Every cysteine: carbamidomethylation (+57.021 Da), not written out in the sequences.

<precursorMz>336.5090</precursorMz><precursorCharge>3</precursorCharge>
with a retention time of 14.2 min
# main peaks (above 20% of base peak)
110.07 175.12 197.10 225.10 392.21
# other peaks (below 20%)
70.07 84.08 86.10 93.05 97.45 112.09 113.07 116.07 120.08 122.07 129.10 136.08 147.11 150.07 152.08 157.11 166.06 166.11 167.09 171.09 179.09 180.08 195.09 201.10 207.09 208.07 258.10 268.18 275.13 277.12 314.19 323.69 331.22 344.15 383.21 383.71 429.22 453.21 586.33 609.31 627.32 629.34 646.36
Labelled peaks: 110.07 (immonium H) | 225.10 (b2) | 175.12 (y1) | 392.21 (y6^2+) | 197.10 (a2) | 453.21 (int(HSLD)) | 112.09 (immonium R-NH3) | 166.11 (y2^2+) | 383.21 (y6-H2O^2+) | 331.22 (y2) | 207.09 (b2-H2O) | 323.69 (y5^2+) | 86.10 (immonium L/I) | 646.36 (y5) | 344.15 (b3-H2O) | 314.19 (y2-NH3) | 383.71 (y6-NH3^2+) | 429.22 (y3-NH3) | 629.34 (y5-NH3) | 275.13 (int(HH)) | 157.11 (y1-H2O)
Candidate peptides:
- SHHSLDRR	99%
Modified residues: none; Calculated monoisotopic mass: 1006.5057 Da; Share of listed intensity explained: 70%; Cleavages seen: 4 of 7; Source protein: Fatty acid synthase (Fasn, P19096); Taxon: Mus musculus; Order taken from the database: S1-H2, S4-D6

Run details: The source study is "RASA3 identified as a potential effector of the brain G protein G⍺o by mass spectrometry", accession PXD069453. The material is from Mus musculus. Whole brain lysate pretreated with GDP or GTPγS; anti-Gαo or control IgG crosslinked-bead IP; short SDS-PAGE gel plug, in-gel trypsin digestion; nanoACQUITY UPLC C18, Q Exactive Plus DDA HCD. The sample: material: whole brain lysate immunoprecipitate; treatment: control IgG IP; extract: gel plug in-gel tryptic digest. Peptides were generated by digestion with trypsin. Instrument: Q Exactive Plus.